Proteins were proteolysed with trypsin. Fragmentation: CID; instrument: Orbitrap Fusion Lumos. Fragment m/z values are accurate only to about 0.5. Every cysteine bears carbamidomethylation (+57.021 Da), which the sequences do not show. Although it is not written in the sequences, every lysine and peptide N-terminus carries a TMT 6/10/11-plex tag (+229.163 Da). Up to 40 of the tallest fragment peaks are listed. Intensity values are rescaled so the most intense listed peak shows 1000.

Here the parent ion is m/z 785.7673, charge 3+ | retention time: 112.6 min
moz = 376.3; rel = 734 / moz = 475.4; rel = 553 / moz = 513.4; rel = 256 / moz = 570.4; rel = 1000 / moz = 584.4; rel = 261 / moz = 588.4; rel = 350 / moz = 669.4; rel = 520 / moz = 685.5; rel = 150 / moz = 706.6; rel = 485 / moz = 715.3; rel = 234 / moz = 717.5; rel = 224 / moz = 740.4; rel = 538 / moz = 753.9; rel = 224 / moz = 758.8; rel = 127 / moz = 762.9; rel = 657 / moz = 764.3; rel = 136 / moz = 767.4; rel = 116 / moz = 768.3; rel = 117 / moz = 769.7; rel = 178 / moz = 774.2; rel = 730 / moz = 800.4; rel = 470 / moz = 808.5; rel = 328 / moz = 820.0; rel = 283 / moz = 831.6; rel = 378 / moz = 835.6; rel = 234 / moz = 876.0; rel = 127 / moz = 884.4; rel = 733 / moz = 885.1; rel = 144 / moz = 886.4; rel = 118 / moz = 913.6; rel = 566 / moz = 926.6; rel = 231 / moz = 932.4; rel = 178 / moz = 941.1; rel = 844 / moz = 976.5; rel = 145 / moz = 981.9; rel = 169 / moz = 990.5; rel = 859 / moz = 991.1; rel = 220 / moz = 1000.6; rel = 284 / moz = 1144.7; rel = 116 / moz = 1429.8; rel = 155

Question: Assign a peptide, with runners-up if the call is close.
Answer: QLITDISGSGNNWAVGHK 99%

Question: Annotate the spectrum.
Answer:
376.3 → y1
513.4 → y2
570.4 → y3
584.4 → b3
669.4 → y4
685.5 → b4
706.6 → b12-H2O 2+
715.3 → b12 2+
740.4 → y5
769.7 → y13-H2O 2+
800.4 → b5
808.5 → b13 2+
884.4 → b15-H2O 2+
886.4 → y15 2+
913.6 → b6
926.6 → y6
990.5 → b17 2+
1000.6 → b7
1144.7 → b9
1429.8 → b12

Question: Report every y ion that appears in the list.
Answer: y1, y2, y3, y4, y5, y6 and y15.